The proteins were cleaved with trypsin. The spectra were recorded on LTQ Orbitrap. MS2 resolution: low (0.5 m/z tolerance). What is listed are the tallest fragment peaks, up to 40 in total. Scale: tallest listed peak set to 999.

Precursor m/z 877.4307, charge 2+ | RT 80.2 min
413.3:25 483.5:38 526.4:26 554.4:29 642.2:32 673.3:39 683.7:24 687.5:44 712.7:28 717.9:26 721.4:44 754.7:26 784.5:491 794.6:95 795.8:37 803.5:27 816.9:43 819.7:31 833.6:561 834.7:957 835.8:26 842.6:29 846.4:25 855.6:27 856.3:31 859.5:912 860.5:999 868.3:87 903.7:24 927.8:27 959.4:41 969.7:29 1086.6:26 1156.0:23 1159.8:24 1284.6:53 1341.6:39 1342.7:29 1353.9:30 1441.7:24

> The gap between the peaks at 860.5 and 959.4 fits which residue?
The difference is 98.9, which corresponds to valine (V), residue mass 99.1.

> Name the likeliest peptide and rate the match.
DAPEGGFDAVLQAAVC(+57.02)K(+6.02) 99%

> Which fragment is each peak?
* 554.4 = y5
* 1284.6 = y12
* 1341.6 = y13
* 784.5 = y15²⁺
* 413.3 = b4
* 860.5 = b9
* 959.4 = b10
* 1441.7 = b15
* 868.3 = precursor-H2O²⁺

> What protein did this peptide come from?
Integrin beta-5 (Itgb5, O70309), residues 244 to 260.

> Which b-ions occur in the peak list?
b4, b9, b10 and b15.

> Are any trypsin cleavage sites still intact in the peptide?
Missed sites: 0.